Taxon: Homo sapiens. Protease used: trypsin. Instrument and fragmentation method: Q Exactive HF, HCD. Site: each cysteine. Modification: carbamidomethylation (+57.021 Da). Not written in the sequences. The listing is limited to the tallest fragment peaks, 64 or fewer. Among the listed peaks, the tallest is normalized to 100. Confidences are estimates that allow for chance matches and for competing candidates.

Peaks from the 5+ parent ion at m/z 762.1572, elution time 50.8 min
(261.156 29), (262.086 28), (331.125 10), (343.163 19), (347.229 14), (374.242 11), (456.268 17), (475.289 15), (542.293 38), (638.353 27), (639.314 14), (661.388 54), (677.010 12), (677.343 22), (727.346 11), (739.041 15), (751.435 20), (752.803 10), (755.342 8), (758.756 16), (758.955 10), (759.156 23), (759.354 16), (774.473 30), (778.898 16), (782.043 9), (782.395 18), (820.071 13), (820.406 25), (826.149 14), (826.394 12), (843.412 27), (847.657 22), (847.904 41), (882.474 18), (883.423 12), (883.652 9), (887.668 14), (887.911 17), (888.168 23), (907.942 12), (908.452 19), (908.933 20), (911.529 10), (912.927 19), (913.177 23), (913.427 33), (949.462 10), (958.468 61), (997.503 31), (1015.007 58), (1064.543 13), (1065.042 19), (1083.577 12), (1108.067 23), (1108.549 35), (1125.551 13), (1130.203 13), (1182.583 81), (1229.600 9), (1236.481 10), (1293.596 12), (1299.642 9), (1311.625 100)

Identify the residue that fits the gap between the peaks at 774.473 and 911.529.
Gap 137.056: histidine (H), residue mass 137.059.

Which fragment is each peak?
y2 +NK = 261.156, y3 +L = 374.242, y6 +SSL = 661.388, y7 +L = 774.473, y8 +H = 911.529, y8²⁺ = 456.268, y10 +GD = 1083.577, y10²⁺ = 542.293, y12 +TD = 1299.642, y14²⁺ +KE = 778.898, y15²⁺ +E = 843.412, y16²⁺ +E = 907.942, y17²⁺ +T = 958.468, y17³⁺ = 639.314, y18²⁺ +I = 1015.007, y18³⁺ = 677.010, y19²⁺ +V = 1064.543, y20²⁺ +S = 1108.067, y20³⁺ = 739.041, y22²⁺ +NE = 1229.600, y22³⁺ = 820.071, b11 = 1236.481, y17-H2O²⁺ = 949.462, prec-NH3⁵⁺ = 758.756, int. SNE = 331.125, int. DNL = 343.163, y18³⁺ iso1 = 677.343, prec-NH3⁵⁺ iso1 = 758.955, prec-NH3⁵⁺ iso2 = 759.156, prec-NH3⁵⁺ iso3 = 759.354, y22³⁺ iso1 = 820.406, y19²⁺ iso1 = 1065.042

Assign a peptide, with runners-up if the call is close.
1. SATCSNEEKDNLNESVITEEKETDGDHLSSLLNK	near certain

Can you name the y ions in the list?
y2, y3, y6, y7, y8, y10, y12, y14, y15, y16, y17, y18, y19, y20 and y22.

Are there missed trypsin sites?
Missed cleavages: 2; C-terminal to K9 and K21.

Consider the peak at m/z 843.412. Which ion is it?
m/z 843.412 = y15²⁺; the last 15 residues (EKETDGDHLSSLLNK), charge 2+.

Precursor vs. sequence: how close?
The calculated m/z is 762.1560, so the error is +1.6 ppm.